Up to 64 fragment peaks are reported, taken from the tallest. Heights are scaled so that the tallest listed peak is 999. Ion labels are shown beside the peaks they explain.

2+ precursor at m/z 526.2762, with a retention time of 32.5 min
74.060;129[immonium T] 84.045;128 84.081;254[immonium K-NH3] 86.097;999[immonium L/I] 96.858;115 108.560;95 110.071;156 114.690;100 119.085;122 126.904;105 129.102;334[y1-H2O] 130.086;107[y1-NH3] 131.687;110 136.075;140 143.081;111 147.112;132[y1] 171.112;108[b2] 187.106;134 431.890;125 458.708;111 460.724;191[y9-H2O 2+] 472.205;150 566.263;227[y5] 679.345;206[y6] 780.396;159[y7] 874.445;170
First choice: IGTTLAM[Oxidation]NSK
Probability correct: 0.99
Mods: oxidation on M7 | Theoretical neutral mass: 1050.5379 Da | Matched intensity: 60% | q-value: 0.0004 | Organism: Bacillus atrophaeus | Residues whose order the peaks leave open: I1-G2, A6-S9

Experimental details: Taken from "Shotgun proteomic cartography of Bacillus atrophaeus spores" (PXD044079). Biological source: Bacillus atrophaeus ATCC 9372. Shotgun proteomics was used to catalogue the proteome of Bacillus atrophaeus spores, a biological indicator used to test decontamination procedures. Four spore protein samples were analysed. Sample conditions: strain: ATCC 9372; material: spores; extract: SDS-PAGE single band, trypsin digest. Protease: trypsin. Mass spectrometer used: Q Exactive HF.